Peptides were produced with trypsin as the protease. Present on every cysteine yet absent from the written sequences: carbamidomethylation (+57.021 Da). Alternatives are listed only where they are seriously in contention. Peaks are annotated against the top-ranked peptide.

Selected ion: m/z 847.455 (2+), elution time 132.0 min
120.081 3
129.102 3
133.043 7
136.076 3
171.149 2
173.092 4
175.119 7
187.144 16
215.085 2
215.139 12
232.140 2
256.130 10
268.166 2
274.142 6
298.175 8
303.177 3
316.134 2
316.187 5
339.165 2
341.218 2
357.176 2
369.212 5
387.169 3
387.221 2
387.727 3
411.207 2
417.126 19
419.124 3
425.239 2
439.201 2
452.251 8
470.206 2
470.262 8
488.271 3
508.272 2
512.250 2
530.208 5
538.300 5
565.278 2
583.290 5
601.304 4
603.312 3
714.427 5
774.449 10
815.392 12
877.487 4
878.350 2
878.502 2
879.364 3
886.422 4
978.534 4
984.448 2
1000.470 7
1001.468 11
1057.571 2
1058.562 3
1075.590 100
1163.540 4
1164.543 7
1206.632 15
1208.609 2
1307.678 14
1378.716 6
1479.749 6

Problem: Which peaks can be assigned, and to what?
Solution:
  175.119 y1 +R
  232.140 y2 +G
  303.177 y3 +A
  714.427 y7
  877.487 y8 +Y
  978.534 y9 +T
  1075.590 y10 +P
  538.300 y10 2+
  1206.632 y11 +M
  1307.678 y12 +T
  1378.716 y13 +A
  1479.749 y14 +T
  215.139 b2 +TL
  316.187 b3 +T
  387.221 b4 +A
  488.271 b5 +T
  1057.571 y10-H2O
  1058.562 y10-NH3
  298.175 b3-H2O
  369.212 b4-H2O
  470.262 b5-H2O
  601.304 b6-H2O
  187.144 a2
  173.092 int TA
  256.130 int TAT-H2O
  274.142 int TAT
  136.076 Imm-Y

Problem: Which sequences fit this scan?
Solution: TLTATMPTYLNALAGR (almost certain, 99%)

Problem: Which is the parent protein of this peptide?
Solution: Protein translocase subunit SecA 1 (secA1, Q99VM2), residues 113 to 128.

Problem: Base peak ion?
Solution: The identity of the m/z 1075.590 peak is y10: the last 10 residues (PTYLNALAGR), charge 1+.